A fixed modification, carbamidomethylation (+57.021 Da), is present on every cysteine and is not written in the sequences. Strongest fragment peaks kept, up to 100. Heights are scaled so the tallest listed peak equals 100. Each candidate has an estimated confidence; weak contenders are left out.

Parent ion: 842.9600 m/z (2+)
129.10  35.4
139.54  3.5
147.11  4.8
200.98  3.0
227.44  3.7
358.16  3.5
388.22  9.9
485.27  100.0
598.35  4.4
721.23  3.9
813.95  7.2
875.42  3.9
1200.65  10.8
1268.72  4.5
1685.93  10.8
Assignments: 147.11 y1 +K; 388.22 y4 +PGS; 485.27 y5 +P; 598.35 y6 +L; 875.42 b9; 1200.65 b12 +IVL; 129.10 y1-H2O
Match: SSDKGTDIAIVLPPGSK
How sure: 90%
PTMs: none; Chemical formula: C73H125N19O26; Precursor mass error: +0.7 ppm; Bond coverage: 5 of 16; From protein: Putative urease accessory protein UreE (ureE, A0A060HR96); Species: Nitrososphaera viennensis; Neutral mass: 1683.905 Da; Order not fixed by the main ion series: S1-A9, I10-V11, P14-S16

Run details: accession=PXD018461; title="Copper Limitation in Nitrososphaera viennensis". The sample analysed here came from Nitrososphaera viennensis EN76. Sample conditions: strain: EN76; material: cells; treatment: copper limitation (TETA chelator); time: 13 days; extract: TRIzol protein extract. The protease used was trypsin. The instrument was Q Exactive Plus. Fragments with a clear isotope pattern were recalculated as singly charged ions.